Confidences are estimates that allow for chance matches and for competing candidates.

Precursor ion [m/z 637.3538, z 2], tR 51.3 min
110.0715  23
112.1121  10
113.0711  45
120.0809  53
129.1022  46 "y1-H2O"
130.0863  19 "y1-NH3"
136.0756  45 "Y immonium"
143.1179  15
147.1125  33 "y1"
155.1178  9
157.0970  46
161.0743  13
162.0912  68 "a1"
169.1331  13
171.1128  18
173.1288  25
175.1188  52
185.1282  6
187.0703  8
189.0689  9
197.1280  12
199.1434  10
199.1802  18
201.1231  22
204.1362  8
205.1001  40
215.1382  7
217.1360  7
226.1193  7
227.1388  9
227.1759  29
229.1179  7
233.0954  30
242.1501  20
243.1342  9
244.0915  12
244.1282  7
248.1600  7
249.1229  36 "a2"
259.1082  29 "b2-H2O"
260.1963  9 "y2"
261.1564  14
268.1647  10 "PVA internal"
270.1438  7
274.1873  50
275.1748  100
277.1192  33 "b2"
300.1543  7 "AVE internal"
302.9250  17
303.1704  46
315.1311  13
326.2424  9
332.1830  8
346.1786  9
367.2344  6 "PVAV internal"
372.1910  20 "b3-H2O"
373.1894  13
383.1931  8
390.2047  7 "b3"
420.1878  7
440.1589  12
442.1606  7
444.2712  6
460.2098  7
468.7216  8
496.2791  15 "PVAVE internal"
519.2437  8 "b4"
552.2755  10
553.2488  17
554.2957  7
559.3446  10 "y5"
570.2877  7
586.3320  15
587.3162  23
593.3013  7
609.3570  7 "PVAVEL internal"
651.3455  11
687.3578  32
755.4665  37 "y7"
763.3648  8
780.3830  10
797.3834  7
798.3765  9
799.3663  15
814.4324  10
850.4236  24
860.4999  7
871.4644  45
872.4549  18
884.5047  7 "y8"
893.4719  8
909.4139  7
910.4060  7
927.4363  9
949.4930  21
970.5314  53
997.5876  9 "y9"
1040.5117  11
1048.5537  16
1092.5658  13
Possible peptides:
  (+26)-YSLEPVAVELK 0.65

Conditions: The specimen is from Homo sapiens. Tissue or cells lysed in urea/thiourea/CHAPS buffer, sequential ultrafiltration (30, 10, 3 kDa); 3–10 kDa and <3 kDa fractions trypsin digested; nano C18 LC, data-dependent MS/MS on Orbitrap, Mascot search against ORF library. Recorded for this sample: extract: 3-10 kDa ultrafiltration fraction. Enzyme used for proteolysis: trypsin. Acquisition details: instrument Orbitrap Fusion Lumos, fragmentation HCD.